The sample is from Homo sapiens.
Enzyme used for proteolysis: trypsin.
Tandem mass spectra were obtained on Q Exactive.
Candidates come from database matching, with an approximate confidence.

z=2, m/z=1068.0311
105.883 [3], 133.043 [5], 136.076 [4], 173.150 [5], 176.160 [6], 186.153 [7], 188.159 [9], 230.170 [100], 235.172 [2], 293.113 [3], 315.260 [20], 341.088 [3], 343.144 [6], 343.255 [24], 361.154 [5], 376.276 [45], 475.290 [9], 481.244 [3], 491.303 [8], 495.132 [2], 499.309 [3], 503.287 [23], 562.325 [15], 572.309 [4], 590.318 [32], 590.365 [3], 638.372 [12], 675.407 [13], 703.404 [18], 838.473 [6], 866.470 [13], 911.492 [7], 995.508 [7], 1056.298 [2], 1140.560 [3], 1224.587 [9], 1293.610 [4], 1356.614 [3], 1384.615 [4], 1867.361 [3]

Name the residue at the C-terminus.
K, that is, lysine.

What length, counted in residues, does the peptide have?
Length: 13 residues.

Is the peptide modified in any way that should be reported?
Yes. Modification list: a TMT 6/10/11-plex tag on the N-terminus, carbamidomethylation on C2, carbamidomethylation on C9 and a TMT 6/10/11-plex tag on K13.

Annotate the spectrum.
376.28 (y1); 491.30 (y2); 638.37 (y3); 911.49 (y5); 1140.56 (y7); 343.26 (b1); 503.29 (b2); 590.32 (b3); 703.40 (b4); 866.47 (b5); 995.51 (b6); 1224.59 (b8); 1384.62 (b9); 572.31 (b3-H2O); 315.26 (a1); 475.29 (a2); 562.33 (a3); 675.41 (a4); 838.47 (a5); 1356.61 (a9); 293.11 (int. YE); 343.14 (int. C(cam)SL-H2O); 361.15 (int. C(cam)SL); 133.04 (immonium C(cam)); 136.08 (immonium Y); 230.17 (cleaved tag)

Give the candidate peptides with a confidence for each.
{"(tmt)-LC(cam)SLYENDC(cam)IFDK(tmt)": 0.99}

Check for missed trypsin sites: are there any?
None.

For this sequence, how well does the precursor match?
From the calculated m/z, 1068.0313, an error of -0.2 ppm follows.

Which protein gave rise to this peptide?
Serine/threonine-protein phosphatase 2A 55 kDa regulatory subunit B gamma isoform (PPP2R2C, Q9Y2T4), residues 329 to 341; it is shared, with other genes numbering 3.

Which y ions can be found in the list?
y1, y2, y3, y5 and y7.